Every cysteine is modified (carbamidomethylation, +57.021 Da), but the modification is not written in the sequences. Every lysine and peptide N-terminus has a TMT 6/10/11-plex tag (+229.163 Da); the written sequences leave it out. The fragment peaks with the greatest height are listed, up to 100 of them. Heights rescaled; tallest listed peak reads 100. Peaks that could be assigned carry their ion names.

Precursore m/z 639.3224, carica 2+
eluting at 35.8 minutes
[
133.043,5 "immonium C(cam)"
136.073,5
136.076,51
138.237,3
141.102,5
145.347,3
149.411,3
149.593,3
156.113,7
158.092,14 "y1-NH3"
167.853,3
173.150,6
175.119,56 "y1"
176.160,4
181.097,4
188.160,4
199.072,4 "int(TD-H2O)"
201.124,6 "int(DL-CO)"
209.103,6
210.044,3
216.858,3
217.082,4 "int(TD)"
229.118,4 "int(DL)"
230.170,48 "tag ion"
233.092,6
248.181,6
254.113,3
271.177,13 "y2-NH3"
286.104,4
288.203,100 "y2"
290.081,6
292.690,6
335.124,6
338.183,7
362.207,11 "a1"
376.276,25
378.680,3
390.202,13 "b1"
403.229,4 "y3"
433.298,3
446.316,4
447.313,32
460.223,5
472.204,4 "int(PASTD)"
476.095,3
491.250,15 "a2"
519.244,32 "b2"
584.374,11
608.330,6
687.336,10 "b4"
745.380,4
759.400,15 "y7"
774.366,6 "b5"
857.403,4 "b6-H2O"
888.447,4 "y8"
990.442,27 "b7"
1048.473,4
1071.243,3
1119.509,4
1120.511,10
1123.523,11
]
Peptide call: CEPASTDLR
How sure: 99%
Modified residues: only the fixed ones
Molecular formula: C49[13C]4H89N14[15N]O19S
Calculated mass: 1276.6284 Da
Organism: Mus musculus
Measured neutral mass: 1276.630 Da
Order not fixed by the main ion series: P3-A4

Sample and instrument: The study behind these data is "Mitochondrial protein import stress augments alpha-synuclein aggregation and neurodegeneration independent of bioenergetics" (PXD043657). Sample from Mus musculus. The sample: material: spinal cord, Triton X-100 insoluble fraction; extract: 0.5% Triton X-100 insoluble fraction. Digestion was done with trypsin. Instrument: Orbitrap Fusion Lumos.